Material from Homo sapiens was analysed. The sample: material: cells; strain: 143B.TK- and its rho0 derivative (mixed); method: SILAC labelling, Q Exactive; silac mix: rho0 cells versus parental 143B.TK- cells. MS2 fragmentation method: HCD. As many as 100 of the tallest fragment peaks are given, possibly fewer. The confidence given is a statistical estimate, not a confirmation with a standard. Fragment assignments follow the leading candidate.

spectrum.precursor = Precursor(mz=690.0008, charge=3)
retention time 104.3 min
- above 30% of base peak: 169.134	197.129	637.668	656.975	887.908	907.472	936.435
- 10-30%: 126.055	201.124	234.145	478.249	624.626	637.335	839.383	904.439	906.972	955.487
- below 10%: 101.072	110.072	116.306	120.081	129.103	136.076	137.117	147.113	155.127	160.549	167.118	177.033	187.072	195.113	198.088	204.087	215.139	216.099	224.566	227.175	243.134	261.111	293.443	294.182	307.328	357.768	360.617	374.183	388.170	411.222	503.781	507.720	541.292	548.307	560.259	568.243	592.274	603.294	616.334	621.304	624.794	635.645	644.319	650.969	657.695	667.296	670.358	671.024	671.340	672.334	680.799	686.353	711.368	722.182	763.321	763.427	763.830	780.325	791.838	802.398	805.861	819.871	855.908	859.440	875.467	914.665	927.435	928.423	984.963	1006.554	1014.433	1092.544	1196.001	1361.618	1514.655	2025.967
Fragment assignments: 147.113 -> y1 +K; 234.145 -> y2 +S; 548.307 -> y5 +SNI; 711.368 -> y6 +Y; 955.487 -> y8 +PF; 478.249 -> y8 2+; 1092.544 -> y9 +H; 839.383 -> y14 2+; 887.908 -> y15 2+ +P; 592.274 -> y15 3+; 936.435 -> y16 2+ +P; 624.626 -> y16 3+; 984.963 -> y17 2+ +P; 656.975 -> y17 3+; 197.129 -> b2 +VP; 294.182 -> b3 +P; 129.103 -> y1-H2O; 855.908 -> y15-CH4SO 2+; 904.439 -> y16-CH4SO 2+; 927.435 -> y16-H2O 2+; 169.134 -> a2; 167.118 -> internal-PP-CO; 195.113 -> internal-PP; 201.124 -> internal-IS; 568.243 -> internal-PPPM(+15.99)E; 110.072 -> immonium H; 120.081 -> immonium F; 136.076 -> immonium Y
Suggested sequence: VPPPPM(+15.99)EPDHPFYSNISK - very strong
Modifications: oxidation on M6
Theoretical neutral mass: 2066.9772 Da
Error: +1.6 ppm
Cleavages seen: 10 of 17
Measured neutral mass: 2066.981 Da
Residues the ladder does not order: P5-D9, P11-F12, S14-I16